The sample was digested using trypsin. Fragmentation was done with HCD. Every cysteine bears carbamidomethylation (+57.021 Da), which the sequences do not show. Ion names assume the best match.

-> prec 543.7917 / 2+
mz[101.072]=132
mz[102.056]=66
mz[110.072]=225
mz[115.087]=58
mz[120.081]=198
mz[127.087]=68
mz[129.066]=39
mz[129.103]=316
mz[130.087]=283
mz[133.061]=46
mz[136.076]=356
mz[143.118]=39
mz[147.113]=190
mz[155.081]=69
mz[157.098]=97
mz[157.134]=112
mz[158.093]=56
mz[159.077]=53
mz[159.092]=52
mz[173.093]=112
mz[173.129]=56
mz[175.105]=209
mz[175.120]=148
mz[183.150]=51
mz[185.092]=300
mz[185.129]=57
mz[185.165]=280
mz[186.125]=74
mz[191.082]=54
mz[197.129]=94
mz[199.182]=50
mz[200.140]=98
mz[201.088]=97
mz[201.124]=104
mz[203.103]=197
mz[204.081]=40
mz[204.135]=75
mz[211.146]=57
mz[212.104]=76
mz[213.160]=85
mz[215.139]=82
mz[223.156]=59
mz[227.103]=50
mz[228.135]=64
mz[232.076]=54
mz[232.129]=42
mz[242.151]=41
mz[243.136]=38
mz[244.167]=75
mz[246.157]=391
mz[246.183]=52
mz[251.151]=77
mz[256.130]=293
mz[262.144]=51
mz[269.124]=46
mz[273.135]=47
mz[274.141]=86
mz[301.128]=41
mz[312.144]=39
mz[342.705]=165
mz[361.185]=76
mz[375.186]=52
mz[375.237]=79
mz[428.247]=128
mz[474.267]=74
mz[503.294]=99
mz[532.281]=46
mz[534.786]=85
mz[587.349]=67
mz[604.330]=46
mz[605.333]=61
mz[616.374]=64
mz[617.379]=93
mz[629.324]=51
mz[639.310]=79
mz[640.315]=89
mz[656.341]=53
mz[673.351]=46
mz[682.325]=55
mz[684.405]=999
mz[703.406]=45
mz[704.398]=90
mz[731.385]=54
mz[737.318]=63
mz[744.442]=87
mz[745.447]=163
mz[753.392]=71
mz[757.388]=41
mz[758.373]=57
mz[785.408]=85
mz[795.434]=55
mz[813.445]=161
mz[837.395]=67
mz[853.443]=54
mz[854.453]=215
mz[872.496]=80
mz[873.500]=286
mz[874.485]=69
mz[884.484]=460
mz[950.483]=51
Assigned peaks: y1 +R 175.120; y2 +A 246.157; y3 +D 361.185; y4 +I 474.267; y5 +L 587.349; y6 +P 684.405; y6 2+ 342.705; y7 +E 813.445; y8 +A 884.484; b2 +TT 203.103; b3 +A 274.141; y1-NH3 158.093; y7-H2O 795.434; b2-H2O 185.092; b3-H2O 256.130; a2 175.105; prec-H2O 2+ 534.786; E immonium 102.056
Leading candidate: TTAEPLIDAR 99%
Modified residues: none | Calculated mass: 1085.5717 Da | Error: -2.6 ppm | Explained intensity: 35% | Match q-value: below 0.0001 | Precursor neutral mass: 1085.569 Da